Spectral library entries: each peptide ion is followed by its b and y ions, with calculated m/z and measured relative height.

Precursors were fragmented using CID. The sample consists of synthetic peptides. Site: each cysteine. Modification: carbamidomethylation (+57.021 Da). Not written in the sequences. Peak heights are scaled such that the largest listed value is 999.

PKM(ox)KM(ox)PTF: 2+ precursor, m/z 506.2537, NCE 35
166.086 59 y1+
226.155 353 b2+
267.134 59 y2+
364.187 411 y3+
373.190 118 b3+
423.714 999 b7++
457.727 353 y7++
639.317 118 y5+
648.321 294 b5+
786.352 588 y6+

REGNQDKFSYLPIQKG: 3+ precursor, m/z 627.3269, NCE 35
204.134 80 y2+
223.142 20 y4++
229.111 20 b4++
271.668 10 y5++
286.151 50 b2+
328.211 10 y6++
332.193 60 y3+
343.172 30 b3+
409.742 30 y7++
414.702 30 b7++
445.277 20 y4+
453.258 20 y8++
457.215 130 b4+
488.236 290 b8++
526.792 70 y9++
531.752 250 b9++
542.330 749 y5+
585.274 260 b5+
590.840 270 y10++
613.283 190 b10++
648.353 80 y11++
655.414 440 y6+
669.826 859 b11++
700.301 569 b6+
712.383 40 y12++
718.352 210 b12++
769.404 140 y13++
774.894 390 b13++
797.915 30 y14++
818.477 310 y7+
828.396 340 b7+
838.923 999 b14++
862.436 30 y15++
905.509 390 y8+
975.464 80 b8+
1052.578 260 y9+
1062.496 10 b9+
1180.672 10 y10+
1338.644 40 b11+

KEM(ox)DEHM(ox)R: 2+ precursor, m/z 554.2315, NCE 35
175.119 71 y1+
258.145 89 b2+
294.632 36 y4++
322.154 54 y2+
393.658 54 b6++
405.180 54 b3+
425.663 89 y6++
459.213 214 y3+
467.176 89 b7++
490.184 999 y7++
520.207 464 b4+
588.256 375 y4+
649.250 107 b5+
703.283 89 y5+
786.309 125 b6+
850.318 125 y6+
933.344 54 b7+
979.361 161 y7+

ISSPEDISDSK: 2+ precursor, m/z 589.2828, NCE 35
201.123 143 b2+
234.145 238 y2+
288.155 48 b3+
349.172 48 y3+
436.204 238 y4+
445.709 380 y8++
489.225 904 y9++
514.251 95 b5+
532.741 95 y10++
549.288 143 y5+
629.278 48 b6+
664.315 143 y6+
793.357 95 y7+
890.410 999 y8+
944.421 143 b9+
977.442 951 y9+
1031.453 48 b10+
1064.474 238 y10+

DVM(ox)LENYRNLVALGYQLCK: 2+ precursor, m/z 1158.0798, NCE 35
362.138 10 b3+
420.228 130 y3+
475.222 20 b4+
548.286 100 y4+
576.261 20 b9++
604.265 10 b5+
632.803 50 b10++
639.847 20 y11++
682.337 30 b11++
711.349 130 y5+
717.856 40 b12++
718.308 20 b6+
768.371 899 y6+
774.398 20 b13++
799.430 20 y13++
802.909 30 b14++
856.451 240 y14++
881.455 549 y7+
920.972 60 y15++
948.470 60 b16++
952.492 969 y8+
977.514 160 y16++
1005.012 90 b17++
1037.472 90 b8+
1051.032 90 y17++
1051.560 330 y9+
1085.027 40 b18++
1100.566 699 y18++
1164.645 40 y10+
1264.599 230 b10+
1278.688 110 y11+
1363.667 909 b11+
1434.705 589 b12+
1547.789 999 b13+
1597.852 90 y13+
1604.810 140 b14+
1711.895 100 y14+
1767.873 220 b15+
1840.937 40 y15+
1895.932 160 b16+

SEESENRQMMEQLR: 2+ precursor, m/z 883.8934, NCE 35
288.203 20 y2+
346.124 20 b3+
416.262 210 y3+
545.304 100 y4+
546.225 70 b9++
603.298 430 y9++
667.819 50 y10++
676.242 190 b6+
711.335 999 y11++
740.296 10 b12++
775.856 959 y12++
796.838 30 b13++
807.385 160 y6+
832.343 120 b7+
840.377 70 y13++
935.444 230 y7+
960.402 60 b8+
1091.442 120 b9+
1205.588 30 y9+
1222.483 120 b10+
1334.630 30 y10+
1351.525 290 b11+
1479.584 60 b12+
1592.668 110 b13+

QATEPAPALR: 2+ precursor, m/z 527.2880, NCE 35
175.119 20 y1+
200.103 40 b2+
288.203 10 y2+
301.151 10 b3+
312.695 80 y6++
359.240 10 y3+
377.216 20 y7++
427.740 20 y8++
430.193 120 b4+
456.293 220 y4+
598.283 10 b6+
624.383 999 y6+
753.425 70 y7+
854.473 140 y8+

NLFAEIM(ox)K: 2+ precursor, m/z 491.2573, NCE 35
228.134 260 b2+
294.148 10 y2+
375.203 190 b3+
377.694 20 y6++
407.232 30 y3+
434.236 40 y7++
446.240 50 b4+
536.275 70 y4+
575.282 10 b5+
607.312 340 y5+
688.366 20 b6+
754.380 999 y6+
835.402 40 b7+

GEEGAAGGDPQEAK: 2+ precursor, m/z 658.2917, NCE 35
187.071 20 b2+
316.114 60 b3+
372.680 250 y7++
373.135 60 b4+
444.173 160 b5+
500.738 40 y11++
515.210 260 b6+
565.260 330 y12++
572.231 260 b7+
629.253 80 b8+
687.331 120 y6+
744.279 420 b9+
801.374 999 y8+
872.411 619 y9+
943.448 90 y10+
1000.469 140 y11+
1098.433 10 b12+
1129.512 20 y12+
1169.471 20 b13+